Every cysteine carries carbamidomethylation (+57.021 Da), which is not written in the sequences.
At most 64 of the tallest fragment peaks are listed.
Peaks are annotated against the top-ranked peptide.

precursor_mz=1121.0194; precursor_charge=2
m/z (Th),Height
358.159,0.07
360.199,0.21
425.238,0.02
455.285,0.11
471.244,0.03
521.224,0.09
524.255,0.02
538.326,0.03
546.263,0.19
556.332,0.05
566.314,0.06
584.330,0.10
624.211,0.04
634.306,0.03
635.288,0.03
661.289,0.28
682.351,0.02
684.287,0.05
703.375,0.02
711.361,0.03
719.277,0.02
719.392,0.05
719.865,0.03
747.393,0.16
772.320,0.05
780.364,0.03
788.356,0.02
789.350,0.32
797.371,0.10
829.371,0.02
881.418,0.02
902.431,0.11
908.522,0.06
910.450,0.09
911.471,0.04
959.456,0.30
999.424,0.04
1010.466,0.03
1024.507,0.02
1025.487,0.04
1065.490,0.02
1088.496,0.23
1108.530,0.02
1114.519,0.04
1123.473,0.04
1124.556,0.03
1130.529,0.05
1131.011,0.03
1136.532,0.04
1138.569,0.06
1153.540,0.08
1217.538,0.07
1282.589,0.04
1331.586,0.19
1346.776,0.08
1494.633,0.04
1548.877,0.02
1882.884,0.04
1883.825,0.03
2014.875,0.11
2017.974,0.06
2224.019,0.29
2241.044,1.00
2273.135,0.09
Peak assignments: 360.199 [y3 +GQR]; 546.263 [y5 +GE]; 661.289 [y6 +N[Deamidated]]; 789.350 [y7 +Q]; 902.431 [y8 +L]; 959.456 [y9 +G]; 1088.496 [y10 +E]; 1217.538 [y11 +E]; 1331.586 [y12 +N]; 1494.633 [y13 +Y]; 2014.875 [y17]; 455.285 [b4]; 584.330 [b5 +E]; 747.393 [b6 +Y]; 910.450 [b7 +Y]; 1024.507 [b8 +N]; 1153.540 [b9 +E]; 1282.589 [b10 +E]; 772.320 [y7-NH3]; 999.424 [y17-NH3²⁺]; 566.314 [b5-H2O]; 556.332 [a5]; 719.392 [a6]; 2241.044 [precursor]; 358.159 [internal-IDE]; 471.244 [internal-LIDE]; 521.224 [internal-IDEY]
Best candidate: LLIDEYYNEEGLQN[Deamidated]GEGQR
P(correct): 0.99
Modified residues: deamidation on N14 | Formula: C96H145N25O37 | Calculated mass: 2240.0233 Da | Error: +0.4 ppm | Intensity explained: 71% | Backbone bonds with an ion: 13 of 18 | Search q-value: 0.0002 | From protein: Protein 4.2 (EPB42, P16452) | Organism: Homo sapiens | Neutral mass: 2240.024 Da | Order not shown by the fragments: I3-D4, G15-E16, G17-R19

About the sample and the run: The sample analysed here came from Homo sapiens. Proteins were cut into peptides with trypsin. Spectra from timsTOF Pro. Charge deconvolution was applied to those fragments whose charge was readable.